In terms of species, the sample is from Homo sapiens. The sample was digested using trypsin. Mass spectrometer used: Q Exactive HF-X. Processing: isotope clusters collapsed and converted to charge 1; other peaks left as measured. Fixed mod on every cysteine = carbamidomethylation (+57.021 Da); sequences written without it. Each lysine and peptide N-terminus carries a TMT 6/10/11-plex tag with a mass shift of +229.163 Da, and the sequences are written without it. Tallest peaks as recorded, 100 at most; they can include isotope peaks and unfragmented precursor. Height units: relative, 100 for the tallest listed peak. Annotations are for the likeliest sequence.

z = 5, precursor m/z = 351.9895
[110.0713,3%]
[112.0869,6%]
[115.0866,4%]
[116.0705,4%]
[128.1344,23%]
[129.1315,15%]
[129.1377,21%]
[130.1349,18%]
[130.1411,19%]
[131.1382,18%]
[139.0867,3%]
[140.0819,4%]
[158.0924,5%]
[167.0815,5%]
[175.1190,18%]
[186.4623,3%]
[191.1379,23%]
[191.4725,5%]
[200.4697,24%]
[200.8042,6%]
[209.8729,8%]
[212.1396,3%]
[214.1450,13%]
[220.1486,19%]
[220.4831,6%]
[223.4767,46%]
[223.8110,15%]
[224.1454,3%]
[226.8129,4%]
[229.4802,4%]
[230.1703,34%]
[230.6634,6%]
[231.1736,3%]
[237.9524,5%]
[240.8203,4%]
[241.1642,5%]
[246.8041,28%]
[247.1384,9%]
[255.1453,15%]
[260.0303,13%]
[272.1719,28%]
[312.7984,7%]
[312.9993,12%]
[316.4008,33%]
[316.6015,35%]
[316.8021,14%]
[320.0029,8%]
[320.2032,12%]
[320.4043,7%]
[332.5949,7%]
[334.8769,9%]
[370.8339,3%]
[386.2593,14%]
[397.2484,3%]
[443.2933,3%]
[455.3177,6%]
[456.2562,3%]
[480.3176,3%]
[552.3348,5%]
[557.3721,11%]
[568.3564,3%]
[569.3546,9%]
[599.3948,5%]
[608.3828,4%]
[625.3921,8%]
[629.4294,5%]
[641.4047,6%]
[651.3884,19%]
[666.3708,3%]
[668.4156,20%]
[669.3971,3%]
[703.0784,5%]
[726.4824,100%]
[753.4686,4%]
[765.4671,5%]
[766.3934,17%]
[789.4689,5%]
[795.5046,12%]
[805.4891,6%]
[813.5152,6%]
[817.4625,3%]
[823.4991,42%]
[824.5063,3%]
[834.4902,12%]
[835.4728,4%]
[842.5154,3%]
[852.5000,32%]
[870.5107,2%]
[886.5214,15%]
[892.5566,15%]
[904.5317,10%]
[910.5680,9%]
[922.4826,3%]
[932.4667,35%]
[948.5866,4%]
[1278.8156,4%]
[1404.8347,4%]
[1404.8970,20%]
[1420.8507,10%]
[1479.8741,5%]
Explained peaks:
ion	m/z
Imm-R-NH3	112.0869
reporter ion	128.1344
reporter ion	129.1315
reporter ion	129.1377
reporter ion	130.1349
reporter ion	130.1411
reporter ion	131.1382
y1-NH3	158.0924
y1	175.1190
b3^3	200.4697
b3^3+i	200.8042
cleaved tag	230.1703
cleaved tag+i	231.1736
y2-NH3	255.1453
y2	272.1719
b2	443.2933
b3	599.3948
y3	629.4294
b4-H3PO4	668.4156
y4	726.4824
b5-H3PO4	765.4671
b4	766.3934
y5-H3PO4	795.5046
y6-H3PO4	892.5566
b6-H3PO4	932.4667
Peptide call: RGRS(ph)PS(ph)PKPR - 99%
Modifications: phosphorylation on S4 and phosphorylation on S6; Molecular formula: C63[13C]8H126N22[15N]2O23P2; Mass error: -0.0 ppm; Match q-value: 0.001; Protein: Serine/arginine repetitive matrix protein 2 (SRRM2, Q9UQ35); Position in protein: 1759-1768; Species: Homo sapiens; Measured neutral mass: 1754.911 Da; Order not fixed by the main ion series: R1-G2, P5-S6